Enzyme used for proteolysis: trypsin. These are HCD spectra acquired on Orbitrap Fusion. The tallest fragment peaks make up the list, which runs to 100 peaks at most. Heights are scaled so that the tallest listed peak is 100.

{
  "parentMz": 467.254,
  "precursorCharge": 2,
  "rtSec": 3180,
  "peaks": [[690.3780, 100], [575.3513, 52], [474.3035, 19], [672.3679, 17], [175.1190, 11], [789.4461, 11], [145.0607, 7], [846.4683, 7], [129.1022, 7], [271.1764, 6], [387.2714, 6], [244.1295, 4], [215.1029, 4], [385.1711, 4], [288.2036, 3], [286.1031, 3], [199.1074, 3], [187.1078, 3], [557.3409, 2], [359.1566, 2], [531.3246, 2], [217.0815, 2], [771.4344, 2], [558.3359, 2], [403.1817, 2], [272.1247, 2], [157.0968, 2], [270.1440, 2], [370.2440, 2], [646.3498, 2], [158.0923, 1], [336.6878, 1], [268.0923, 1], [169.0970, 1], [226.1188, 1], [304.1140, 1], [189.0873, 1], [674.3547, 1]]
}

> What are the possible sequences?
SGVDTSVLR, probability 0.99

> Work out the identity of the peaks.
y1+ = 175.12, y2+ = 288.20, y3+ = 387.27, y4+ = 474.30, y5+ = 575.35, y6+ = 690.38, y7+ = 789.45, y8+ = 846.47, b2+ = 145.06, b3+ = 244.13, b4+ = 359.16, y1-NH3+ = 158.09, y2-NH3+ = 271.18, y3-NH3+ = 370.24, y5-H2O+ = 557.34, y6-H2O+ = 672.37, y6-H2O++ = 336.69, y7-H2O+ = 771.43, b3-H2O+ = 226.12, internal-GV-CO = 129.10, internal-GV = 157.10, internal-SV-H2O = 169.10, internal-SV = 187.11, internal-TS = 189.09, internal-VD = 215.10, internal-DT = 217.08, internal-GVD = 272.12, internal-DTS-H2O = 286.10, internal-DTS = 304.11, internal-VDTS = 403.18

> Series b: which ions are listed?
b2, b3 and b4.